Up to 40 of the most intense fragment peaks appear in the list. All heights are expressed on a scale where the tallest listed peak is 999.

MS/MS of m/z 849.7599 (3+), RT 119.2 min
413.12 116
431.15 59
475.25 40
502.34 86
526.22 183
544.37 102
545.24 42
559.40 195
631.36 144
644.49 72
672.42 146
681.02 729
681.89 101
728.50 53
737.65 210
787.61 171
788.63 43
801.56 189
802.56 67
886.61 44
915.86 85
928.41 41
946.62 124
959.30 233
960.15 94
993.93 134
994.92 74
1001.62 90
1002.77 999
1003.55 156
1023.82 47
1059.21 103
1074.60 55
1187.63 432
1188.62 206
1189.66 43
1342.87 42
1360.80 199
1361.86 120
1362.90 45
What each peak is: 502.34 y4, 559.40 y5 +G, 672.42 y6 +L, 787.61 y7 +D, 886.61 y8 +V, 1001.62 y9 +D, 1360.80 y12 +PDF, 681.02 y12^2, 737.65 y13^2 +I, 801.56 y14^2 +Q, 915.86 y16^2 +EV, 959.30 y17^2 +S, 1002.77 y18^2 +S, 1059.21 y19^2 +L, 431.15 b4, 544.37 b5 +L, 631.36 b6 +S, 946.62 b9 +SEV, 1074.60 b10 +Q, 1187.63 b11 +I, 1023.82 b19^2, 728.50 y13-H2O^2, 526.22 b5-H2O, 928.41 b9-H2O, 545.24 b5 M+1, 788.63 y7 M+1, 1188.62 b11 M+1, 1361.86 y12 M+1
Match: (-17.03)-QSMTLSSEVQIPDFDVDLGTILR
Posterior probability: 99%
Theoretical neutral mass: 2546.2574 Da | Precursor mass error: +0.2 ppm | Explained intensity: 84% | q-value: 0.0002 | Species: Homo sapiens | Stretches of unproven order: Q1-T4, E8-V9, P12-F14, T20-R23

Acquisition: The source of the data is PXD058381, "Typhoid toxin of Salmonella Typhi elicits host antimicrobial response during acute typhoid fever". Biological source: Homo sapiens. Sample conditions: material: blood plasma, immunodepleted of 14 abundant proteins. Peptides were produced with trypsin as the protease. How were the spectra acquired? On LTQ Orbitrap Elite, using CID. Fragment masses are of low resolution, good to about 0.5 m/z.